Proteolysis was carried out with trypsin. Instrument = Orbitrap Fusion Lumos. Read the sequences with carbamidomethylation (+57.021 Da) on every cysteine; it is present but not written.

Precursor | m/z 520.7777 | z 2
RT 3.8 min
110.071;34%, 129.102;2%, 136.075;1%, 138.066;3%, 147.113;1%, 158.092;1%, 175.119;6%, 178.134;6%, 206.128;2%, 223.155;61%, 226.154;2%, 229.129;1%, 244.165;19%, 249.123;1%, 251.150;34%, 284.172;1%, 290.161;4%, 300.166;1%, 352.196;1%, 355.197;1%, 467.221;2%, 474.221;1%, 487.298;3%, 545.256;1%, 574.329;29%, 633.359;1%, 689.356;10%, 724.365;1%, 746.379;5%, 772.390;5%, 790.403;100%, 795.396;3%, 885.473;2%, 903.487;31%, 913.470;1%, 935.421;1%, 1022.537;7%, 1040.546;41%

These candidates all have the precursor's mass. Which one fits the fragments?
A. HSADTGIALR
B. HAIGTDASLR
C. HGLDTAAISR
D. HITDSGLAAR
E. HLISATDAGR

Answer: D
The b and y ions that match come to 2 for A, 2 for B, 2 for C, 11 for D and 4 for E.

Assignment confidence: 0.99
Labelled peaks: 175.12: y1; 487.30: y5; 574.33: y6; 689.36: y7; 790.40: y8; 903.49: y9; 251.15: b2; 352.20: b3; 467.22: b4; 724.37: b7; 795.40: b8; 158.09: y1-17; 229.13: y2-17; 300.17: y3-17; 772.39: y8-18; 885.47: y9-18; 223.16: a2; 1040.55: precursor; 110.07: immonium H